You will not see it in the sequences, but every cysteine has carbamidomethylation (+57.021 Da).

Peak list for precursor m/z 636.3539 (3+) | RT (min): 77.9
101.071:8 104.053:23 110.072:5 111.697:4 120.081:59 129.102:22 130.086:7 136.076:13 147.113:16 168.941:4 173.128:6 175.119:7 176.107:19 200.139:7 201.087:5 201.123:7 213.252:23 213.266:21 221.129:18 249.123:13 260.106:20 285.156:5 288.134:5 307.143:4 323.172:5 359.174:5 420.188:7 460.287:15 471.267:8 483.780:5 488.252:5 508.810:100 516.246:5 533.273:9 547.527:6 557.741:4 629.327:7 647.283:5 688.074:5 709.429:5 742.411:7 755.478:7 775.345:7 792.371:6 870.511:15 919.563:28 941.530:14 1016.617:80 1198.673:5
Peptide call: FTGNIMQVPPLYSALKK (confidence 99%)
Modifications: none; Formula: C89H143N21O23S; Explained intensity: 71%; Protein's organism: Mus musculus; Precursor neutral mass: 1906.040 Da; Residues whose order the peaks leave open: F1-T2, G3-N4, M6-Q7, P10-L11, Y12-K16
Peaks accounted for:
101.071  imm(Q)
104.053  imm(M)
120.081  imm(F)
129.102  y1-H2O
130.086  y1-NH3
136.076  imm(Y)
147.113  y1
221.129  a2
249.123  b2
260.106  int. MQ
285.156  int. GNI
288.134  b3-H2O
359.174  int. NIM
420.188  b4
460.287  y8++
508.810  y9++
516.246  b5-NH3
533.273  b5
629.327  int. PPLYSA
647.283  b6-NH3
709.429  y6
775.345  b7-NH3
792.371  b7
919.563  y8
1016.617  y9

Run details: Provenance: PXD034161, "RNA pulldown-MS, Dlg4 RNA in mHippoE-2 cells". organism=Mus musculus. Experimental condition: strain: mHippoE-2; material: hippocampal cell line lysate; extract: RNA pulldown, streptavidin-agarose, biotin elution. Proteolysis was carried out with trypsin. Measured on Q Exactive HF.